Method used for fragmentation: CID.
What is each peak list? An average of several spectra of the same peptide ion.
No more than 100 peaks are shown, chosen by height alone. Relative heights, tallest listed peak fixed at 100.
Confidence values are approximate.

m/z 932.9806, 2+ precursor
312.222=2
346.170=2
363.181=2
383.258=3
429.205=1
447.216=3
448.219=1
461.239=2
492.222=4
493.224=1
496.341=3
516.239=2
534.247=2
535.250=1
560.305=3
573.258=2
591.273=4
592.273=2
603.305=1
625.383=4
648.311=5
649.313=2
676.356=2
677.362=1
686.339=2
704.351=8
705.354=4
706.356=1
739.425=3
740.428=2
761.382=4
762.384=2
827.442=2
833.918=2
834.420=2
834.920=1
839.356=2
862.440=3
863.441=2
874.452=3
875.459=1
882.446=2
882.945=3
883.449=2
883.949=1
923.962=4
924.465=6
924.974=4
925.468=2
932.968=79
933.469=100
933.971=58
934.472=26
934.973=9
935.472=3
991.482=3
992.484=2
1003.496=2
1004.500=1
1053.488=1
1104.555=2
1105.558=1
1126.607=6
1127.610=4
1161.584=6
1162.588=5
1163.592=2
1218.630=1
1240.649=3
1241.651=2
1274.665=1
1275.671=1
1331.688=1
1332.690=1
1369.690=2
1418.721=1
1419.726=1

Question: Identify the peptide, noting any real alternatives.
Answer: TPFTSGIGLETLGVETDK, 0.99

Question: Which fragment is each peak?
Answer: 933.469 precursor++ isotope; 932.968 precursor++; 933.971 precursor++ 2nd isotope; 934.472 precursor++ 3rd isotope; 704.351 b7+; 1161.584 y11+; 924.465 precursor-NH3++; 648.311 y6+; 1162.588 y11+ isotope; 705.354 b7+ isotope; 492.222 y4+; 923.962 precursor-H2O++; 761.382 b8+; 924.974 precursor-NH3++ isotope; 591.273 b6+; 991.482 y9+; 447.216 b4+; 882.945 y17++ isotope; 862.440 y8+; 874.452 b9+; 676.356 a7+; 649.313 y6+ isotope; 346.170 b3+; 883.449 y17++ 2nd isotope; 882.446 y17++; 534.247 b5+; 686.339 b7-H2O+; 925.468 precursor-NH3++ 2nd isotope; 1104.555 b11+; 834.420 y16++ isotope; 833.918 y16++; 762.384 b8+ isotope; 516.239 b5-H2O+; 992.484 y9+ isotope; 1163.592 y11+ 2nd isotope; 1003.496 b10+; 863.441 y8+ isotope; 573.258 b6-H2O+; 363.181 y3+; 592.273 b6+ isotope; 1331.688 y13+; 875.459 b9+ isotope; 677.362 a7+ isotope; 1105.558 b11+ isotope; 493.224 y4+ isotope; 1418.721 y14+; 448.219 b4+ isotope; 706.356 b7+ 2nd isotope; 535.250 b5+ isotope; 834.920 y16++ 2nd isotope; 1332.690 y13+ isotope; 1004.500 b10+ isotope; 603.305 PFTSGI internal; 1419.726 y14+ isotope; 429.205 b4-H2O+; 883.949 y17++ 3rd isotope

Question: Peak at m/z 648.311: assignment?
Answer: m/z 648.311, ion y6+, the last 6 residues (GVETDK), charge 1+.

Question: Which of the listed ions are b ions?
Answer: b3, b4, b5, b6, b7, b8, b9, b10 and b11.

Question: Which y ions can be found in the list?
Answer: y3, y4, y6, y8, y9, y11, y13, y14, y16 and y17.